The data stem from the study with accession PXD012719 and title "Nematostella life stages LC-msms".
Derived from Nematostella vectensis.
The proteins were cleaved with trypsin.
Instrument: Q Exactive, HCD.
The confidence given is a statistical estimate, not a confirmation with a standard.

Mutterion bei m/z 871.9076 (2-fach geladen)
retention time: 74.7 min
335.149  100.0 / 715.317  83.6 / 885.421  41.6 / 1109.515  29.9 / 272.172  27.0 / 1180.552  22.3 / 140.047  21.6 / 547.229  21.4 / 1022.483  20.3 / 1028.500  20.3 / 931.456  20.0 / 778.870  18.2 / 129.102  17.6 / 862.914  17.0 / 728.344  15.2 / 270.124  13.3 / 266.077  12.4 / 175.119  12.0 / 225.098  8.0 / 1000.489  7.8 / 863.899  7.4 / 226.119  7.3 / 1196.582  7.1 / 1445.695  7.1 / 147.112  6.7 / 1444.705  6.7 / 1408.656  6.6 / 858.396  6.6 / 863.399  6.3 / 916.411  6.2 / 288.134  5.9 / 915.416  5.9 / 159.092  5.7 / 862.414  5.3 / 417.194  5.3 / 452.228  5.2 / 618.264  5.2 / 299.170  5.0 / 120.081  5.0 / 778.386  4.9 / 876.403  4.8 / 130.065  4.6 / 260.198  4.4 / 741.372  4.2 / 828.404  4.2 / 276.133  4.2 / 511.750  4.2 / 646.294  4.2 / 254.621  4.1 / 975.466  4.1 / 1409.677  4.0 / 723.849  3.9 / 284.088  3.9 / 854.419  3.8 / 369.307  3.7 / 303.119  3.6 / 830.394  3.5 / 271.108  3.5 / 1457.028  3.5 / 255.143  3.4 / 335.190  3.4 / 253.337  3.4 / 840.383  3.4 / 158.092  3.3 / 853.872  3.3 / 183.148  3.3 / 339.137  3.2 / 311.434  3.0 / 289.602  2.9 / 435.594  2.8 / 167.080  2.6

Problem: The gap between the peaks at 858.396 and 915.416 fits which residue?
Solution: The residue mass of glycine (G) is 57.021, which matches the gap of 57.020.

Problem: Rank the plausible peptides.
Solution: WTFQASHGLPAPDC[Carbamidomethyl]R - 99%

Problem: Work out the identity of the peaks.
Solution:
120.081 Imm-F
158.092 y1-NH3
159.092 Imm-W
175.119 y1
225.098 internal SH
270.124 b2-H2O
276.133 internal FQ
288.134 b2
335.149 y2
417.194 b3-H2O
511.750 y9^2
547.229 y4
618.264 y5
646.294 y12-NH3^2
715.317 y6
728.344 y13^2
778.870 y14^2
828.404 y7
830.394 a7
840.383 b7-H2O
858.396 b7
863.399 p-NH3^2
863.899 p-NH3^2 M+1
885.421 y8
915.416 b8
916.411 b8 M+1
1022.483 y9
1028.500 b9
1109.515 y10
1180.552 y11
1196.582 b11
1408.656 b13

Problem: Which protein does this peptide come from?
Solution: Protein DD3-3 (NEMVEDRAFT_v1g239646, A7RNS1), residues 254 to 268; it is shared, with other genes numbering 1.

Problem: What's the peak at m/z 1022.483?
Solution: The ion y9 accounts for m/z 1022.483: the last 9 residues (HGLPAPDCR), charge 1+.

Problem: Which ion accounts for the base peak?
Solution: The ion at m/z 335.149 is y2, corresponding to the last 2 residues (CR), charge 1+.